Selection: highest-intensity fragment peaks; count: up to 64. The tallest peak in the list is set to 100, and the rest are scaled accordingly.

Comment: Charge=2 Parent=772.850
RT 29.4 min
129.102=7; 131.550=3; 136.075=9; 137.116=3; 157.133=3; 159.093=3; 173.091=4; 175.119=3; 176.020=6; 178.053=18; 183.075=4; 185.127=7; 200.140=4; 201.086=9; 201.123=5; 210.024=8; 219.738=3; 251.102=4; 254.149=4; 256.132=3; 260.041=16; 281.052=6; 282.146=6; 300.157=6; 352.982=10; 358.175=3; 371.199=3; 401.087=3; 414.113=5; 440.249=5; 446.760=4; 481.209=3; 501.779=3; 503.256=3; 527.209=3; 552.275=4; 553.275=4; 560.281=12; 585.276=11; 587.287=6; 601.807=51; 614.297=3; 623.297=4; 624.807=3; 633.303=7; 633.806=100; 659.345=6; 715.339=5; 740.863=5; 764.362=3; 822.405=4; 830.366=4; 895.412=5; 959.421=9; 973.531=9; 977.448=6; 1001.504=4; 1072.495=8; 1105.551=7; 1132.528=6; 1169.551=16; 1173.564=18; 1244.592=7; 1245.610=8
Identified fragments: y1 = 185.127, y4 = 440.249, y5 = 587.287, y7++ = 358.175, y9 = 959.421, y10 = 1072.495, y11 = 1169.551, y11++ = 585.276, y12++ = 633.806, b6 = 715.339, b7 = 830.366, y9-CH4SO = 895.412, y11-CH4SO = 1105.551, y12-CH4SO++ = 601.807, y12-H2O++ = 624.807, a2 = 251.102, imm. Y = 136.075
Top candidate: YDPPLEDGAM[+15.9949]PSAR[+10.0083]
Confidence: 99%
Other possibilities: none in contention
Mods: oxidation on M10 and a heavy SILAC label on R14; Theoretical neutral mass: 1543.6852 Da; Share of listed intensity explained: 48%; Order taken from the database: Y1-D2, G8-A9, P11-A13

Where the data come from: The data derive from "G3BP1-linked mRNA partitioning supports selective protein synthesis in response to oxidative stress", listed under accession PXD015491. Species: Homo sapiens. Recorded for this sample: strain: PC-3; material: cells; extract: streptavidin pull-down of APEX-biotinylated proteins; silac mix: light empty-vector APEX control and heavy APEX-G3BP1. Peptides were produced with trypsin as the protease. Peptides were fragmented with HCD and the spectra were recorded on Orbitrap Fusion Lumos.